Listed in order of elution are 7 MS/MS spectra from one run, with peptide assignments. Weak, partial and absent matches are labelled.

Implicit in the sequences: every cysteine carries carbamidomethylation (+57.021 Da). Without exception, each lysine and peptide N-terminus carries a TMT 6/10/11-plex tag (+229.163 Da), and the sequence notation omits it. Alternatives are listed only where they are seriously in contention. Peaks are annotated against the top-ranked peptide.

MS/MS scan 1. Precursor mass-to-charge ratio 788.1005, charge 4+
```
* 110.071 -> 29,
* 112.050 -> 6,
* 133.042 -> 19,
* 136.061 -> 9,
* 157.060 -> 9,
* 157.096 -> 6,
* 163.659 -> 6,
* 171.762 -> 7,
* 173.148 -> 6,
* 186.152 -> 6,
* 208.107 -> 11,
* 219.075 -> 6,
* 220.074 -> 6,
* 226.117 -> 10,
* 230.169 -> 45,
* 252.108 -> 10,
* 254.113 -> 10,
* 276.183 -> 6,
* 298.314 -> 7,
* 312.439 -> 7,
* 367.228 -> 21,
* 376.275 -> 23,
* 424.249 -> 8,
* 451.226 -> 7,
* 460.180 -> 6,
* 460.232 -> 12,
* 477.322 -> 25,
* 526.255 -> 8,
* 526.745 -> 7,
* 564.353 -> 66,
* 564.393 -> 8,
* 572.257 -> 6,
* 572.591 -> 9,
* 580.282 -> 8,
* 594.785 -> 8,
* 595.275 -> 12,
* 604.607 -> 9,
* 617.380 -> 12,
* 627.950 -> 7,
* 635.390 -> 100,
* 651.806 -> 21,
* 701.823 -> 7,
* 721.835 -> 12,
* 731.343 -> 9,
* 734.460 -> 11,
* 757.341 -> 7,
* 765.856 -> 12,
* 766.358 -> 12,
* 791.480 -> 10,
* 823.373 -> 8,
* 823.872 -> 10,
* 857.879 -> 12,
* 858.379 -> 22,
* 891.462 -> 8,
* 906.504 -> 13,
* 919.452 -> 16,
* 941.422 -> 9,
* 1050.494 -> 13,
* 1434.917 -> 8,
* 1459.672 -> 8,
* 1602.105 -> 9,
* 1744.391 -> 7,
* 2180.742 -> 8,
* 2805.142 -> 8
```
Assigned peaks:
110.071 → imm(H)
133.042 → imm(C(cam))
157.096 → internal GV
230.169 → whole tag
252.108 → internal HN
367.228 → b1
376.275 → y1
424.249 → b2
451.226 → b7-H2O^2+
460.232 → b7^2+
477.322 → y2
564.353 → y3
617.380 → y4-H2O
635.390 → y4
701.823 → b11^2+
734.460 → y5
757.341 → b13-NH3^2+
765.856 → b13^2+
766.358 → b13^2+ M+1
791.480 → y6
823.373 → b14^2+
823.872 → b14^2+ M+1
857.879 → b15-H3PO4^2+
858.379 → b15-H3PO4^2+ M+1
891.462 → a7
906.504 → y7
919.452 → b7
1050.494 → b8
1459.672 → b12
Candidate: HGPSSSHMHNTGADS[Phospho]PSCSN[Deamidated]GVASTK
Chance of being right: 0.90

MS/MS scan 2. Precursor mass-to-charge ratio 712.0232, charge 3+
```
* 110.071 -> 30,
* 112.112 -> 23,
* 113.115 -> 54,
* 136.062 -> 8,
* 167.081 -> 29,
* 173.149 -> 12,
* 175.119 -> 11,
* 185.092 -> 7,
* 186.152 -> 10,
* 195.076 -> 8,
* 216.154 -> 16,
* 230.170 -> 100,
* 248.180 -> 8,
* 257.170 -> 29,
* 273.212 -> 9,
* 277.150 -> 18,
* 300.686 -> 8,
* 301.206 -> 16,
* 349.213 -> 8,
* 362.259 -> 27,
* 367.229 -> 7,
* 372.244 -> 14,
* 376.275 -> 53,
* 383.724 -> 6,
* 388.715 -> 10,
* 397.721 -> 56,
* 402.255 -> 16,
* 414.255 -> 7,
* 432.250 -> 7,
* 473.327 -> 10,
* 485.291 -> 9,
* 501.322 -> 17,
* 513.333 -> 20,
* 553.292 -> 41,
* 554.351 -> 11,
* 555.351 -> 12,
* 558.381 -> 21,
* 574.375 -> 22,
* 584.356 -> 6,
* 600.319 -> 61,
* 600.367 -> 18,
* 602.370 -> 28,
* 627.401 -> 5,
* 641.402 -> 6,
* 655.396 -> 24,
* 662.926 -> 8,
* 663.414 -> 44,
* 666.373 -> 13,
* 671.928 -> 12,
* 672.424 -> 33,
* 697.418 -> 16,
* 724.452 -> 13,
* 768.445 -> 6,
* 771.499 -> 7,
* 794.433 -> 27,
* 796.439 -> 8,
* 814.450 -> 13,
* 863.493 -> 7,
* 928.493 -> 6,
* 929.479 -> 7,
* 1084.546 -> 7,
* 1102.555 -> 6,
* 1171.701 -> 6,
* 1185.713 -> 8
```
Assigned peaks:
110.071 → imm(H)
230.170 → whole tag
257.170 → y2^2+
300.686 → y3^2+
349.213 → y4^2+
376.275 → y1
383.724 → y5-H3PO4^2+
414.255 → b2
432.250 → y6-H3PO4^2+
485.291 → b3
513.333 → y2
600.319 → b4
600.367 → y3
697.418 → y4
796.439 → b6-H2O
814.450 → b6
863.493 → y6-H3PO4
928.493 → b7
1084.546 → b9-H2O
1102.555 → b9
Candidate: PSADLTNSSAPS[Phospho]PSHK
Chance of being right: 0.99

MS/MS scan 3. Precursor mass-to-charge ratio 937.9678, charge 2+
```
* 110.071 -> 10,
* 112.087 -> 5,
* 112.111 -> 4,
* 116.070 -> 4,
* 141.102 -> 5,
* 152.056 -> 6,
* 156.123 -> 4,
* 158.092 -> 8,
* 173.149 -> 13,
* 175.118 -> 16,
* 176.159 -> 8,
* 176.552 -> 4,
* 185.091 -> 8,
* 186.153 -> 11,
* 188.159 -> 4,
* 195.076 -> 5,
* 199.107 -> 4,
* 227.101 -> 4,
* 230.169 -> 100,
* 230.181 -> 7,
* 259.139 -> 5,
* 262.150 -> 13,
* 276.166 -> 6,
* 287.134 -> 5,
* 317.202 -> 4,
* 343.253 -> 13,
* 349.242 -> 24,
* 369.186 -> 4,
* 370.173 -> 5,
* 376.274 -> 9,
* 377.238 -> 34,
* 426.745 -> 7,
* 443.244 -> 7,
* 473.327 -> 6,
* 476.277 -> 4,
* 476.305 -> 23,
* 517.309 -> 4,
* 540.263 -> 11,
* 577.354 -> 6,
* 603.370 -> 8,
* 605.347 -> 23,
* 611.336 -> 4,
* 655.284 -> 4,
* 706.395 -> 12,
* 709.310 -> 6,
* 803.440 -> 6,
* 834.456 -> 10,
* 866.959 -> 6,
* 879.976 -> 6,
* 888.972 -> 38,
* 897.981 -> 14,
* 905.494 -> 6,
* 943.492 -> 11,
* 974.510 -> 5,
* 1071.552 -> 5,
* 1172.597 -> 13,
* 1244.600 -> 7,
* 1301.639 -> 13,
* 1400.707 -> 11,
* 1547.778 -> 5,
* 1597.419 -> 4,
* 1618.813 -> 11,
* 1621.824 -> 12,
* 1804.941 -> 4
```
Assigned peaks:
112.087 → imm(R-NH3)
158.092 → y1-NH3
175.118 → y1
230.169 → whole tag
259.139 → y2-NH3
276.166 → y2
287.134 → internal QGT
349.242 → a1
377.238 → b1
476.305 → b2
517.309 → y4
577.354 → a3
605.347 → b3
706.395 → b4
803.440 → y7
834.456 → b5
888.972 → precursor-H3PO4^2+
905.494 → b6
943.492 → y9-H3PO4
974.510 → b7-H3PO4
1071.552 → y10-H3PO4
1172.597 → y11-H3PO4
1301.639 → y12-H3PO4
1400.707 → y13-H3PO4
Candidate: FVETQAS[Phospho]QGTLQTR
Chance of being right: 0.95

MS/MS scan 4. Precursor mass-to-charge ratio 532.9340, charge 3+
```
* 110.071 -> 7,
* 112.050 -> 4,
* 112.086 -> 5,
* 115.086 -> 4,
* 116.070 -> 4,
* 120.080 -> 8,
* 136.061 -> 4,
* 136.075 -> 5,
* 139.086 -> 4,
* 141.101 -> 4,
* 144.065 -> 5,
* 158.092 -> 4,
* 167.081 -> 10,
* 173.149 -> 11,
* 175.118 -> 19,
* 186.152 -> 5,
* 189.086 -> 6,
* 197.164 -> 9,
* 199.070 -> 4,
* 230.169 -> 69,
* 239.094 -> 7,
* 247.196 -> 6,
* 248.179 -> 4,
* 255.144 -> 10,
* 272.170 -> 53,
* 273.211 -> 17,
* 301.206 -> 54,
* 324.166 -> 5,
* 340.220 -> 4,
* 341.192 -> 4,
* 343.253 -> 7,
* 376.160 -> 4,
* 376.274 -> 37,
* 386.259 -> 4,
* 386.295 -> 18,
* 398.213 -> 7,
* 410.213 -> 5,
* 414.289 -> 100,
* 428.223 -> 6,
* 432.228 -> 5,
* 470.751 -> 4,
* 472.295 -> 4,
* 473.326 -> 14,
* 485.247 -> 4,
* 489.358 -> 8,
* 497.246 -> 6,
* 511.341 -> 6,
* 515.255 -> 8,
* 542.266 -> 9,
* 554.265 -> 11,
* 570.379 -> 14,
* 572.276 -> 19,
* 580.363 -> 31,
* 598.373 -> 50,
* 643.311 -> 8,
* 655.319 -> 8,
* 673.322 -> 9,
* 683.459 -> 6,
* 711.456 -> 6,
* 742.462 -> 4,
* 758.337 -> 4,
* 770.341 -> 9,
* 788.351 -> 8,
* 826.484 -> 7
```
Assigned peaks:
112.086 → imm(R-NH3)
158.092 → y1-NH3
175.118 → y1
230.169 → whole tag
255.144 → y2-NH3
272.170 → y2
273.211 → a1
301.206 → b1
341.192 → y3-H3PO4
386.295 → a2
414.289 → b2
428.223 → y4-H3PO4
511.341 → b3
515.255 → y5-H3PO4
570.379 → a4
572.276 → y6-H3PO4
580.363 → b4-H2O
598.373 → b4
673.322 → y7-H3PO4
683.459 → a5
711.456 → b5
Candidate: ALPSLNTGSSS[Phospho]PR picked at isotope +1
Chance of being right: 0.90

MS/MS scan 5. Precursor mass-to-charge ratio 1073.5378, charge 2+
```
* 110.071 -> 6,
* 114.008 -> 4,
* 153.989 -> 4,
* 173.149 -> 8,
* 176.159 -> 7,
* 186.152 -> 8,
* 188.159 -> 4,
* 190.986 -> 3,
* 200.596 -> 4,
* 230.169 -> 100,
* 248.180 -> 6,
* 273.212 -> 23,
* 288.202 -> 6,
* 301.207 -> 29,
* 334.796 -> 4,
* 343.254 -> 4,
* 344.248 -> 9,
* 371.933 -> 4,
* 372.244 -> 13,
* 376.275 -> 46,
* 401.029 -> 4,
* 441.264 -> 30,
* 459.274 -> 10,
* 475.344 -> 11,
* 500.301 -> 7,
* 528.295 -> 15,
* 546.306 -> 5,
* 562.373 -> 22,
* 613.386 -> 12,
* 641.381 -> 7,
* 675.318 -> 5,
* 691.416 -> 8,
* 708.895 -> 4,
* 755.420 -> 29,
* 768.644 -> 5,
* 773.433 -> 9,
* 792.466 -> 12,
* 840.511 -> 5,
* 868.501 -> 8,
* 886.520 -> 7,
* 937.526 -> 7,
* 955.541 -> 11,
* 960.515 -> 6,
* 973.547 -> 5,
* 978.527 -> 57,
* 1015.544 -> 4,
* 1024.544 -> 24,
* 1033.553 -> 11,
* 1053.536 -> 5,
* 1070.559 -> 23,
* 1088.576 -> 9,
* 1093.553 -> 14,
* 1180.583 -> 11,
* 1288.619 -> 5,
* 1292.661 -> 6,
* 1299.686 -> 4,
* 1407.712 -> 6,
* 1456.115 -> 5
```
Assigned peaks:
230.169 → whole tag
273.212 → a1
301.207 → b1
344.248 → a2
372.244 → b2
376.275 → y1
441.264 → b3-H2O
459.274 → b3
475.344 → y2
528.295 → b4-H2O
546.306 → b4
562.373 → y3
641.381 → b5-H2O
691.416 → y4
755.420 → b6-H2O
773.433 → b6
792.466 → y5
868.501 → b7-H2O
886.520 → b7
955.541 → b8-H3PO4
960.515 → y7-H2O
978.527 → y7
1024.544 → precursor-H3PO4^2+
1070.559 → b9-H3PO4
1093.553 → y8
Candidate: AASSLNLS[Phospho]N[Deamidated]GETESVK
Chance of being right: 0.90

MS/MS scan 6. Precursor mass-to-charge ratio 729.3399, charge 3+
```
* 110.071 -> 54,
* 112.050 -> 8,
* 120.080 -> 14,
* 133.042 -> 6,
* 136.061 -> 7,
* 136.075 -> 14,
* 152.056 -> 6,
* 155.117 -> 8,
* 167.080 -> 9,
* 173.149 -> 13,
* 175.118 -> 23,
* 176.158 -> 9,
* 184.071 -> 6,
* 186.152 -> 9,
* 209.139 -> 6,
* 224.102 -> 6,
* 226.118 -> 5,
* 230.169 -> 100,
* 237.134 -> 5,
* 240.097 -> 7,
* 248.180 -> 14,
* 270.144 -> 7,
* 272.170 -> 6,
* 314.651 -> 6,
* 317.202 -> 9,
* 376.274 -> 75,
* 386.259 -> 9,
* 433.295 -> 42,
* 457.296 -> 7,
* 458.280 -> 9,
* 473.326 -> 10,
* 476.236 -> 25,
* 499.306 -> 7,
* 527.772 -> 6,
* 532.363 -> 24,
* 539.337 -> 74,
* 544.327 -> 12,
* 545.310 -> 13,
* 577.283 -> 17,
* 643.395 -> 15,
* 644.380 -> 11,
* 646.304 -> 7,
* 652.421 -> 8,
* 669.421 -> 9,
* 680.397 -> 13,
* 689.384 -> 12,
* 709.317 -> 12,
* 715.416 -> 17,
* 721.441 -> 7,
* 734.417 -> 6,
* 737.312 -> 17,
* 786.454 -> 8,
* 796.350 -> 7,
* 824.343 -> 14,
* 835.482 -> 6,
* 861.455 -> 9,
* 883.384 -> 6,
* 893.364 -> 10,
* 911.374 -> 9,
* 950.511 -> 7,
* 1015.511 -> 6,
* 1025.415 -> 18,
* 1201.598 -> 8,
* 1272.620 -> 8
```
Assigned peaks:
133.042 → imm(C(cam))
136.075 → imm(Y)
230.169 → whole tag
376.274 → y1
476.236 → b2
539.337 → y2
577.283 → b3
652.421 → y3
709.317 → a4
721.441 → y4-H3PO4
737.312 → b4
796.350 → y11-H2O^2+
824.343 → b5
835.482 → y5-H3PO4
883.384 → a6
893.364 → b6-H2O
911.374 → b6
950.511 → y6-H3PO4
1025.415 → b7
Candidate: MDTCSSNLN[Deamidated]NS[Phospho]IYK
Chance of being right: 0.50
Close rivals: MDTCSSNLNNS[Phospho]IYK picked at isotope +1, 0.35; something else, 0.15
A deamidated peptide is hard to tell from a heavier isotope of the unmodified one.

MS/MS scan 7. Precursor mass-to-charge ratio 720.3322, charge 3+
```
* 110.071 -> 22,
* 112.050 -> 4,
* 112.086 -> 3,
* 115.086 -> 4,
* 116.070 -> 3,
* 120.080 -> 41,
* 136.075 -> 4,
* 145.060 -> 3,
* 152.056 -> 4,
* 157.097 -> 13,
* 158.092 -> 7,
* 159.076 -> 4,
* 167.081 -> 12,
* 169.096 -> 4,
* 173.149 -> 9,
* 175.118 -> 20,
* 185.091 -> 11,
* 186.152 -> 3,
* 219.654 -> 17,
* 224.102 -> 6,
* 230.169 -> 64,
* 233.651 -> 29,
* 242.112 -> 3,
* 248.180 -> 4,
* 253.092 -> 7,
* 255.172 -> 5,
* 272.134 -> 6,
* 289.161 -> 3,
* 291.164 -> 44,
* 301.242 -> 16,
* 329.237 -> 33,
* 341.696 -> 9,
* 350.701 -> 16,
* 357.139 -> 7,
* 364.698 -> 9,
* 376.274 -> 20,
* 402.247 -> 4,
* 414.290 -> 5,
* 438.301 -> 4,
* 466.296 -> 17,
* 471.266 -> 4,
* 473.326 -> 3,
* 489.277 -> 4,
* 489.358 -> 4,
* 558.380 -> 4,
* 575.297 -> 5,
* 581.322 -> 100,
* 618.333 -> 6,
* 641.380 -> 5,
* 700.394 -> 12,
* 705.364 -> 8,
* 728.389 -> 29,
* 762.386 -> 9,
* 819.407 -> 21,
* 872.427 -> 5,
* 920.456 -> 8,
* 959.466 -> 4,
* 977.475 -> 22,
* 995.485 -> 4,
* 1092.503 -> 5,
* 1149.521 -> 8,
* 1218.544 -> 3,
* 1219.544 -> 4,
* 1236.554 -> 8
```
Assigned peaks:
110.071 → imm(H)
112.086 → imm(R-NH3)
120.080 → imm(F)
145.060 → internal SG
157.097 → internal PS-CO
158.092 → y1-NH3
159.076 → internal GT
167.081 → internal PS-H2O
175.118 → y1
185.091 → internal PS
224.102 → internal PSG-H2O
230.169 → whole tag
233.651 → b2^2+
242.112 → internal PSG
253.092 → internal HD
272.134 → y2-NH3
289.161 → y2
291.164 → b3^2+
301.242 → a1
329.237 → b1
364.698 → b4^2+
402.247 → y3
438.301 → a2
466.296 → b2
471.266 → y4-H3PO4
581.322 → b3
618.333 → y5-H3PO4
700.394 → a4
705.364 → y6-H3PO4
728.389 → b4
762.386 → y7-H3PO4
819.407 → y8-H3PO4
920.456 → y9-H3PO4
977.475 → y10-H3PO4
Candidate: VHDFPSGNGTGGSFS[Phospho]LNR picked at isotope +1
Chance of being right: 0.80
Close rivals: VHDFPSGNGTGGS[Phospho]FSLNR picked at isotope +1, 0.15
These differ only in where the modification sits.

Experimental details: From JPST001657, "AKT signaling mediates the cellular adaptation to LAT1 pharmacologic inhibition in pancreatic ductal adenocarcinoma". Origin (species): Homo sapiens. The study asks how pancreatic cancer cells adapt to pharmacologic inhibition of the amino acid transporter LAT1. MIA PaCa-2 cells were treated with the LAT1 inhibitor JPH203, and a second experiment combined it with the AKT inhibitor MK-2206. Each experiment is one TMT-multiplexed set: the phosphoproteomics set was enriched by IMAC and run as several fractions, and the combination set was run as two runs. Digestion enzyme: trypsin. Analysis was carried out on Q Exactive.